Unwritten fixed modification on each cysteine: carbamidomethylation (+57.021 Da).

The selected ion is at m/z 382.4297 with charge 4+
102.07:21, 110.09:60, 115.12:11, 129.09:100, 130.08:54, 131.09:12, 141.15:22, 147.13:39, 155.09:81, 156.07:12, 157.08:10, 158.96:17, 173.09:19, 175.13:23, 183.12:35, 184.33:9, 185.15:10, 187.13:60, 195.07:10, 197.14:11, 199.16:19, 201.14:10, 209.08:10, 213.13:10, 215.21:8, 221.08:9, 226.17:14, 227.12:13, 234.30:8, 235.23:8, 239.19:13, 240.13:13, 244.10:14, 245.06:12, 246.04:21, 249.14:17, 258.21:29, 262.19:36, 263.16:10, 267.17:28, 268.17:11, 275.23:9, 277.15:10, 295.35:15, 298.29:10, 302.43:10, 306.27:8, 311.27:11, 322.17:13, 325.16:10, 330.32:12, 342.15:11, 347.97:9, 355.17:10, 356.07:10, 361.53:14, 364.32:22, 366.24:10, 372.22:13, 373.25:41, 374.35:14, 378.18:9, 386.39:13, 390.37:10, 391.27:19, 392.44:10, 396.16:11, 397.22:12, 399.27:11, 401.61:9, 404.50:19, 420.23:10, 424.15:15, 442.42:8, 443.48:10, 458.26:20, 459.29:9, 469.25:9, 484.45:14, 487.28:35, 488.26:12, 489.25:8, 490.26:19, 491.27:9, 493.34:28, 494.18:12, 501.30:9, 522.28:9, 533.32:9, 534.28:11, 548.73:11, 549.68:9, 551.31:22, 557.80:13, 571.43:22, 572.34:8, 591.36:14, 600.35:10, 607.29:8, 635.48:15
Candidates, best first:
* EADPEHEKTVEDK | 0.99
Mods: none | Monoisotopic mass: 1525.6896 Da | Precursor mass error: +0.0 ppm | Intensity explained: 20% | Cleavages seen: 6 of 12 | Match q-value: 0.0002 | Source protein: Calpastatin (Cast, P51125) | Protein positions: 523-535 | Organism: Mus musculus | Measured neutral mass: 1525.690 Da | Residues whose order the peaks leave open: E1-A2, D3-K8
Peak annotations:
- y1, 147.13
- y2, 262.19
- y3, 391.27
- y4, 490.26
- y5, 591.36
- b2, 201.14
- y1-H2O, 129.09
- b2-H2O, 183.12
- imm. H, 110.09
- y4 isotope, 491.27

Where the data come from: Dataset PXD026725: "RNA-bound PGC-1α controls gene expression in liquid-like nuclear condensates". The biological source of the sample is Mus musculus. Proteins were cut into peptides with trypsin. The fragment scans are low resolution (about ±0.5 m/z).